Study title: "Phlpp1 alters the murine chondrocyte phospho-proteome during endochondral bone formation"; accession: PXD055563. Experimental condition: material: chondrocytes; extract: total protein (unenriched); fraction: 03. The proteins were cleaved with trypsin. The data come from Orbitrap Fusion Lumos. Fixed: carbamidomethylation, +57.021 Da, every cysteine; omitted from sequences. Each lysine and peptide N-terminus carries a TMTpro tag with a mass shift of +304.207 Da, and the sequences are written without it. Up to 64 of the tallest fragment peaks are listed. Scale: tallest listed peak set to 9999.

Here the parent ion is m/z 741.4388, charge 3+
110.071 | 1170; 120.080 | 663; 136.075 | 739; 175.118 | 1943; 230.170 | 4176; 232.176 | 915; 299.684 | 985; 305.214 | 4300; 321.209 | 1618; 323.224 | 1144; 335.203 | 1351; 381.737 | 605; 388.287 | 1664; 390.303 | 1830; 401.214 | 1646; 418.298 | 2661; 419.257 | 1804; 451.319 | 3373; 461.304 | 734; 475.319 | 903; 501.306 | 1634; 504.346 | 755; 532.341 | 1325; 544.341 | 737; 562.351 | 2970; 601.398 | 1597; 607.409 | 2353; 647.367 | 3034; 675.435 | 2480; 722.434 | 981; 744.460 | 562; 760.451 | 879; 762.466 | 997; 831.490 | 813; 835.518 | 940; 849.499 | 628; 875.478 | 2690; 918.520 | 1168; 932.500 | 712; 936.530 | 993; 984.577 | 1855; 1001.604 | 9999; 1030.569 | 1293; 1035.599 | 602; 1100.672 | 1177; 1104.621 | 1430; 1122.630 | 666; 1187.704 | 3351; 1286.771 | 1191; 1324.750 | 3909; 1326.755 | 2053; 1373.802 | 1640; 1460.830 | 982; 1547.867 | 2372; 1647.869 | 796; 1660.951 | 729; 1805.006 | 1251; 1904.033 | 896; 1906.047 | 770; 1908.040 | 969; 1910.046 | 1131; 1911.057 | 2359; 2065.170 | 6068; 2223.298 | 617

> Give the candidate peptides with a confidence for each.
IGSLSSSVSVPAKPER
P(correct): 99%

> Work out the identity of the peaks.
ion	m/z
y1+	175.118
tag ion	305.214
a1+	390.303
y3+	401.214
b1+	418.298
b2+	475.319
y6++	501.306
int. AK	504.346
b3-H2O+	544.341
b3+	562.351
int. PAK	601.398
b4+	675.435
b5-H2O+	744.460
b5+	762.466
b6-H2O+	831.490
b6+	849.499
b7-H2O+	918.520
b7+	936.530
y6-NH3+	984.577
y6+	1001.604
b8+	1035.599
y7+	1100.672
b9-H2O+	1104.621
b9+	1122.630
y8+	1187.704
y9+	1286.771
y10+	1373.802
y11+	1460.830
y12+	1547.867
y13+	1660.951
y15+	1805.006

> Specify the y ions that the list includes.
y1, y3, y6, y7, y8, y9, y10, y11, y12, y13 and y15.

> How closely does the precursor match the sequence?
Expected m/z 741.4382; deviation +0.8 ppm.